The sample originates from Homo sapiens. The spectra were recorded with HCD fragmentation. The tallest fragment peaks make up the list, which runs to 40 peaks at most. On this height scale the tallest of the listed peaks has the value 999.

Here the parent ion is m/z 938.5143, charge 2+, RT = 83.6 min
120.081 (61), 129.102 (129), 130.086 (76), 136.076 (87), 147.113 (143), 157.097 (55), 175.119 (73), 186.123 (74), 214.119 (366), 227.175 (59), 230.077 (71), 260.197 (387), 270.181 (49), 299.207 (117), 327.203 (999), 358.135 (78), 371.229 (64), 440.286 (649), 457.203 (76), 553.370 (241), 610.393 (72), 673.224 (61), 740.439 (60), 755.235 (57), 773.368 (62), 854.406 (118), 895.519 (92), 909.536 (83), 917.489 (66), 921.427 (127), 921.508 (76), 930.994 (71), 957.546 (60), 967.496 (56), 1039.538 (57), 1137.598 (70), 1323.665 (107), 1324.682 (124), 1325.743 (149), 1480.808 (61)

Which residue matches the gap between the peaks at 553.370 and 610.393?
The two peaks differ by 57.023; this matches glycine (G), residue mass 57.021.

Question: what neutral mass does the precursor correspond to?
1875.014 Da; that is (m/z − 1.00728) times 2.

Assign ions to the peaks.
327.203 b3
440.286 b4
260.197 y2
214.119 b2
553.370 b5
147.113 y1
129.102 y1-H2O
854.406 y7
299.207 a3
1323.665 y12
136.076 imm. Y
909.536 b9
130.086 y1-NH3
186.123 a2
610.393 b6
1137.598 y10
371.229 y3-H2O
227.175 internal LI
967.496 y8

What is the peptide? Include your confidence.
[Carbamyl]-GLILLGEVALGNMYELK
Estimated probability: 0.99

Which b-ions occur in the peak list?
b2, b3, b4, b5, b6 and b9.

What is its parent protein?
Poly [ADP-ribose] polymerase 1 (PARP1, P09874), residues 917 to 933.

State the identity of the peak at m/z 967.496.
The signal at m/z 967.496 is annotated y8: the last 8 residues (LGNMYELK), charge 1+.

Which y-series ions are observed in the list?
y1, y2, y7, y8, y10 and y12.